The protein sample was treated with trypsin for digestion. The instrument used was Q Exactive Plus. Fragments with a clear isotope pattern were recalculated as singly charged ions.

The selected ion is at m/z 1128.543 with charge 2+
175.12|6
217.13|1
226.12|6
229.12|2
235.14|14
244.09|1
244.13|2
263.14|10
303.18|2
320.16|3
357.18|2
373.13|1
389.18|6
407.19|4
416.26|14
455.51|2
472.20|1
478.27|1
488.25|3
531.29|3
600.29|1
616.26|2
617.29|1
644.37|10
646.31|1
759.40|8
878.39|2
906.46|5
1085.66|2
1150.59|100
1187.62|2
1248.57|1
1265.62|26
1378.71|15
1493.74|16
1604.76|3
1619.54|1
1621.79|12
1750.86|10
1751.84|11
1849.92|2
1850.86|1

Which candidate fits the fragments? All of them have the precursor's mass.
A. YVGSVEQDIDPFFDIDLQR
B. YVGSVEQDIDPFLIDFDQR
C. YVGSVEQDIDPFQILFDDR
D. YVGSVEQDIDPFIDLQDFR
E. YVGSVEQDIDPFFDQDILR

The answer is A, YVGSVEQDIDPFFDIDLQR. b and y ions matched in the spectrum: 18 for A, 14 for B, 13 for C, 13 for D and 15 for E.

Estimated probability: 0.99
Labelled peaks: 175.12 (y1), 226.12 (int. VGS-H2O), 229.12 (int. VE), 235.14 (a2), 244.09 (int. QD), 244.13 (int. VGS), 263.14 (b2), 303.18 (y2), 320.16 (b3), 357.18 (int. VEQ), 373.13 (int. EQD), 389.18 (b4-H2O), 407.19 (b4), 416.26 (y3), 472.20 (int. VEQD), 488.25 (b5-H2O), 531.29 (y4), 617.29 (b6-H2O), 644.37 (y5), 759.40 (y6), 878.39 (b8), 906.46 (y7), 1150.59 (y9), 1248.57 (y10-NH3), 1265.62 (y10), 1378.71 (y11), 1493.74 (y12), 1604.76 (y13-NH3), 1621.79 (y13), 1750.86 (y14), 1849.92 (y15)